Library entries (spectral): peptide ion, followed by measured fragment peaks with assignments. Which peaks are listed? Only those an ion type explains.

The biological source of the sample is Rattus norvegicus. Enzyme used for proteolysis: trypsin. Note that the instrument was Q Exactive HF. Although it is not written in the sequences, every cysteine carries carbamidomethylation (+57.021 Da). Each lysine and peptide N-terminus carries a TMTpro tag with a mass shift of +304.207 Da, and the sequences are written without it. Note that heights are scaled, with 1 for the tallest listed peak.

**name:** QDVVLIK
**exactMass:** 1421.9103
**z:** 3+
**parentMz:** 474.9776
mz	rel_int	label
185.165	0.05	internal VL-CO
199.181	0.09	internal LI-CO
213.160	0.02	internal VL
227.175	0.01	internal LI
305.215	0.07	cleaved tag
405.278	0.01	a1
433.273	0.13	b1
451.320	0.97	y1
531.274	0.01	b2-NH3
548.300	1.00	b2
564.404	0.65	y2
619.374	0.17	a3
647.369	0.91	b3
677.488	0.26	y3
718.442	0.07	a4
746.437	0.68	b4
776.557	0.05	y4
831.526	0.02	a5
859.521	0.13	b5
//
Estimated probability: 99%

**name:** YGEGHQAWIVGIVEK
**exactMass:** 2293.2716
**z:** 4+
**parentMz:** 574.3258
mz	rel_int	label
110.071	0.23	Imm-H
136.076	0.03	Imm-Y
159.092	0.19	Imm-W
201.123	0.06	internal VE-CO
229.118	0.04	internal VE
305.215	0.08	cleaved tag
440.283	0.02	a1
451.320	0.47	y1
562.352	0.16	y2-H2O
580.363	0.49	y2
654.342	0.03	b3
679.431	0.18	y3
711.363	0.04	b4
820.427	0.05	a5
848.422	0.16	b5
849.536	0.03	y5
948.486	0.07	a6
976.481	0.43	b6
1019.524	0.03	a7
1047.518	1.00	b7
1205.603	0.42	a8
1233.597	0.66	b8
1318.686	0.12	a9
1346.682	0.36	b9
1445.750	0.08	b10
1502.772	0.23	b11
//
Estimated probability: 99%

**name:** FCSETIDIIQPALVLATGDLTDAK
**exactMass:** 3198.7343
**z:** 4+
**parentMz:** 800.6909
mz	rel_int	label
120.081	0.16	Imm-F
141.102	0.05	internal PA-CO
169.097	0.12	internal PA
201.123	0.07	internal ID-CO
217.082	0.05	internal SE
229.118	0.08	internal ID
242.150	0.06	internal IQ
274.104	0.07	internal TGD
282.182	0.22	internal PAL
305.215	0.07	cleaved tag
330.166	0.13	internal TID
381.250	0.15	internal PALV
451.320	0.66	y1
452.284	0.11	b1
494.334	0.09	internal PALVL
522.357	0.43	y2
565.371	0.06	internal PALVLA
612.314	0.13	b2
637.384	0.40	y3
699.346	0.11	b3
810.378	0.05	b4-H2O
828.388	0.47	b4
851.514	0.11	y5
901.443	0.05	a5
911.424	0.36	b5-H2O
929.435	0.52	b5
966.540	0.06	y6
1023.567	0.11	y7
1024.511	0.20	b6-H2O
1042.520	0.17	b6
1106.604	0.05	y8-H2O
1124.613	0.13	y8
1139.536	0.13	b7-H2O
1157.547	1.00	b7
1177.639	0.05	y9-H2O
1195.651	0.12	y9
1270.631	0.34	b8
1308.735	0.10	y10
1383.716	0.21	b9
1511.775	0.11	b10
1799.026	0.05	y15-H2O
//
Estimated probability: 99%

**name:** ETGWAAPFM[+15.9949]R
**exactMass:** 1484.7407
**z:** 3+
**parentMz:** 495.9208
mz	rel_int	label
120.081	0.11	Imm-F
159.092	0.93	Imm-W
175.119	0.13	y1
216.113	0.03	internal GW-CO
217.133	0.07	internal PF-CO
244.108	0.04	internal GW
245.128	0.05	internal PF
258.156	0.04	y2-CH4SO
305.214	0.06	cleaved tag
322.154	0.03	y2
405.224	0.12	y3-CH4SO
406.262	0.04	a1
434.257	0.20	b1
469.223	0.13	y3
502.277	1.00	y4-CH4SO
517.293	0.04	b2-H2O
535.305	0.18	b2
549.248	0.03	y4-NH3
564.334	0.04	a3
566.275	0.72	y4
573.314	0.44	y5-CH4SO
592.326	0.91	b3
637.313	0.16	y5
644.351	0.41	y6-CH4SO
708.349	0.15	y6
750.410	0.31	a4
778.405	0.46	b4
830.430	0.03	y7-CH4SO
849.442	0.16	b5
//
Estimated probability: 99%